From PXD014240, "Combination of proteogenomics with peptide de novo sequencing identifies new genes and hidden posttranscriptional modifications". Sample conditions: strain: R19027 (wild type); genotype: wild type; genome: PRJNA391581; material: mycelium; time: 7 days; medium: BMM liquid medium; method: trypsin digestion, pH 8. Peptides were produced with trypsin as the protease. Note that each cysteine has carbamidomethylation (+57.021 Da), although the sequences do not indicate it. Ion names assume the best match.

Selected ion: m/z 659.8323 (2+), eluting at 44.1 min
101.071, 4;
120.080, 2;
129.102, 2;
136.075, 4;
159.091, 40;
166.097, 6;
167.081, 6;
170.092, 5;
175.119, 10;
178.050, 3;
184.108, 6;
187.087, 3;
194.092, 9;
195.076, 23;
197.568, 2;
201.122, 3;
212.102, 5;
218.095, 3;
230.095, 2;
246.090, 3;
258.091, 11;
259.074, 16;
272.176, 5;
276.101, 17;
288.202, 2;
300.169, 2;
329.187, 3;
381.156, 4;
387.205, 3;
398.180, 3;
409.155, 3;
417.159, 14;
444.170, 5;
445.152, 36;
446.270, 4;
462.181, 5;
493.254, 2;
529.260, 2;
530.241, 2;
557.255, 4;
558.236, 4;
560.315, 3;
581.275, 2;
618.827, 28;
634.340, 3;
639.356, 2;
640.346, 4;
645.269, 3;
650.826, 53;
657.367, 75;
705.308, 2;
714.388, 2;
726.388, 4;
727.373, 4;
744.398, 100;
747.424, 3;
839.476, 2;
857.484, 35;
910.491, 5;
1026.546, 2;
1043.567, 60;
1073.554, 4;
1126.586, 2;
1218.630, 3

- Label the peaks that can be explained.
  175.119 → y1 +R
288.202 → y2 +I
446.270 → y4 +GT
560.315 → y5 +N
657.367 → y6 +P
329.187 → y6++
744.398 → y7 +S
857.484 → y8 +L
1043.567 → y9 +W
276.101 → b2 +QM(ox)
462.181 → b3 +W
639.356 → y6-H2O
640.346 → y6-NH3
726.388 → y7-H2O
727.373 → y7-NH3
839.476 → y8-H2O
1026.546 → y9-NH3
212.102 → b2-CH4SO
258.091 → b2-H2O
259.074 → b2-NH3
398.180 → b3-CH4SO
444.170 → b3-H2O
445.152 → b3-NH3
557.255 → b4-H2O
558.236 → b4-NH3
645.269 → b5-NH3
101.071 → a1
650.826 → precursor-H2O++
201.122 → int(LS)
272.176 → int(WL-CO)
300.169 → int(WL)
159.091 → immonium W

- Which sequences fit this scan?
  QM(ox)WLSPNGTIR
Estimated confidence: 99%
Competing matches: n/a
Looks chimeric with: NMYYITGESIK, charge 2, m/z 659.82; its peaks: b2 246.090, b3 409.155, y6 634.340, y7 747.424, y8 910.491, y9 1073.554